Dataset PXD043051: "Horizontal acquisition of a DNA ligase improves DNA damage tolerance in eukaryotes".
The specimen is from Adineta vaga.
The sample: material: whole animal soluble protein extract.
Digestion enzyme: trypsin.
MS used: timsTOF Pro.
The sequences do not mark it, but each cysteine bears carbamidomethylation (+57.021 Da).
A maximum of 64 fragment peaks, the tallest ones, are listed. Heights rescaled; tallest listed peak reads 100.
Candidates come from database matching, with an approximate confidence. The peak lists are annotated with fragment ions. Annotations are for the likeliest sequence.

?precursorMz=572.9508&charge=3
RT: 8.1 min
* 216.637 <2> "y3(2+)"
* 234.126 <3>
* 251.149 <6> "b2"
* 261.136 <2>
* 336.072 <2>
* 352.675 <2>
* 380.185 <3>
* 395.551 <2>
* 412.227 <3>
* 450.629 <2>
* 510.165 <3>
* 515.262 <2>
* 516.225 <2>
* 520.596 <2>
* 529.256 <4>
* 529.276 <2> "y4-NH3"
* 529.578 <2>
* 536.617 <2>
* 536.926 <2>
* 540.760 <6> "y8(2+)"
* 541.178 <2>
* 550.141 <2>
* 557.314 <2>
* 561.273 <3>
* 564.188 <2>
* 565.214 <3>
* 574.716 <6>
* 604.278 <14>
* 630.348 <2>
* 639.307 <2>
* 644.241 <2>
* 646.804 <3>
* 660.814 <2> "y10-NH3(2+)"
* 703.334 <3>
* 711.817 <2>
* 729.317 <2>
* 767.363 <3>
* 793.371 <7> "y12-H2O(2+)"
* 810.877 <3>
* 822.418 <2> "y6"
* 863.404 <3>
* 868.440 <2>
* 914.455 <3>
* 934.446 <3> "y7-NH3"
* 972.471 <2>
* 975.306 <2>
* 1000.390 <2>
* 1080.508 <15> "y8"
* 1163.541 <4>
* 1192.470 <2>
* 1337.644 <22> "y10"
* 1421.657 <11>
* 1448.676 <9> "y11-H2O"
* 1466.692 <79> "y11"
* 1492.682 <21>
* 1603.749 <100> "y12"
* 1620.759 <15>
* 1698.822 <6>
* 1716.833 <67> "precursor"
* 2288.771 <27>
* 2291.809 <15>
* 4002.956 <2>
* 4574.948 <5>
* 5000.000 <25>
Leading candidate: IHEKEEEFENTRR
How sure: near certain
Lower-ranked matches: n/a
Modified residues: none
Molecular formula: C72H113N23O26
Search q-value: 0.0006
Neutral mass: 1715.831 Da